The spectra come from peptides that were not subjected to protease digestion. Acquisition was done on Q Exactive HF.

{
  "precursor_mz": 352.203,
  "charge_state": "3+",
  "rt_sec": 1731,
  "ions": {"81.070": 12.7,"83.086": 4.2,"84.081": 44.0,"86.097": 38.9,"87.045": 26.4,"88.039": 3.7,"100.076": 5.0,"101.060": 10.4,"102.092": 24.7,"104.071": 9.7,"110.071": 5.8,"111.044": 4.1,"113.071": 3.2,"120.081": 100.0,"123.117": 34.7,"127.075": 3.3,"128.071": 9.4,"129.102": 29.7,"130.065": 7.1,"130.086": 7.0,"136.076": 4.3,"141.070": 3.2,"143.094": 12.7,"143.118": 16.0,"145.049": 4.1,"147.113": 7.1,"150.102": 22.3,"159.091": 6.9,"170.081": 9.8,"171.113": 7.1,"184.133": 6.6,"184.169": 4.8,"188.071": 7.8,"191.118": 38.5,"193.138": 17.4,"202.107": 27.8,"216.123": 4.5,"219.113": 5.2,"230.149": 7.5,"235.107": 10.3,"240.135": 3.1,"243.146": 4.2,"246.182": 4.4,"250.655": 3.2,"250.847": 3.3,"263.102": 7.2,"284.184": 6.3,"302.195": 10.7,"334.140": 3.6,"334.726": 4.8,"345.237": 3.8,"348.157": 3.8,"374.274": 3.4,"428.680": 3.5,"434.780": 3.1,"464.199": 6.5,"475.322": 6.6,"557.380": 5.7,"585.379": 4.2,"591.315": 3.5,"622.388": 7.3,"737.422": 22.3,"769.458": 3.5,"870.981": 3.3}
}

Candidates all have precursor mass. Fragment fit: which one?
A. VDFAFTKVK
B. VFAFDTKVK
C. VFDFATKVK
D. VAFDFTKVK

(D)
Number of matched b and y ions: 5 for A, 5 for B, 4 for C and 7 for D.

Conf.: 99%
Fragment assignments: 84.081 (imm. K-NH3), 88.039 (imm. D), 120.081 (imm. F), 129.102 (y1-H2O), 130.086 (y1-NH3), 143.118 (a2), 147.113 (y1), 171.113 (b2), 246.182 (y2), 334.140 (int(AFD)), 374.274 (y3), 475.322 (y4), 622.388 (y5), 737.422 (y6)